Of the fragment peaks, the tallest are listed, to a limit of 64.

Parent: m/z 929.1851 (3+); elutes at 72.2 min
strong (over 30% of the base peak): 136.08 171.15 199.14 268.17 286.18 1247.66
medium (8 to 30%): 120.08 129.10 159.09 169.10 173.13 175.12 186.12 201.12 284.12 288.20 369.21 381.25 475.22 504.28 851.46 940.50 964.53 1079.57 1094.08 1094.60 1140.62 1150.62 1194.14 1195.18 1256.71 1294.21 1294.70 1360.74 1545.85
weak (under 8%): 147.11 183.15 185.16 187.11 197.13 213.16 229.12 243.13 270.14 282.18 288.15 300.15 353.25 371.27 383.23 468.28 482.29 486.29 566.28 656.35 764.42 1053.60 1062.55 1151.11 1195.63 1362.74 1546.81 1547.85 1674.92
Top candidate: VVSISLGNLDLEGKLPADISFLSELR 0.99
Modified residues: none
Calculated mass: 2784.5273 Da
Mass error: +2.2 ppm
Cleavages seen: 17 of 25
Order not shown by the fragments: G7-L11, G13-K14, F21-L22, S23-E24
Peaks accounted for:
  120.08 imm(F)
  169.10 int PA
  171.15 a2+
  173.13 int SI-CO
  175.12 y1+
  186.12 int GK
  187.11 int VS
  199.14 b2+
  201.12 int SI
  229.12 int LD
  243.13 int LE
  268.17 b3-H2O+
  270.14 int SIS-H2O
  282.18 int LPA
  284.12 int PAD
  286.18 b3+
  288.15 int SIS
  288.20 y2+
  300.15 int LEG
  381.25 b4-H2O+
  468.28 b5-H2O+
  486.29 b5+
  504.28 y4+
  764.42 y6+
  851.46 y7+
  964.53 y8+
  1062.55 y9-NH3+
  1079.57 y9+
  1094.08 y20++
  1094.60 b11-NH3+
  1150.62 y10+
  1194.14 y22++
  1247.66 y11+
  1294.21 y24++
  1294.70 y24++ 13C
  1360.74 y12+
  1545.85 y14+
  1674.92 y15+

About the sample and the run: Species of origin: Arabidopsis thaliana. The study asks how heat stress changes the nuclear proteome of Arabidopsis seedlings. Nuclei were isolated from 15-day-old Col-0 seedlings at 22 °C, after 37 °C for 4 h or 24 h, and after 24 h recovery at 22 °C, with three biological replicates each, and analysed by label-free quantification. Conditions of this sample: strain: Col-0; material: seedling nuclei; time: 15-day-old seedlings; medium: MS medium with 1% sucrose; extract: nuclear protein extract. Protease: trypsin. The instrument used was Q Exactive Plus.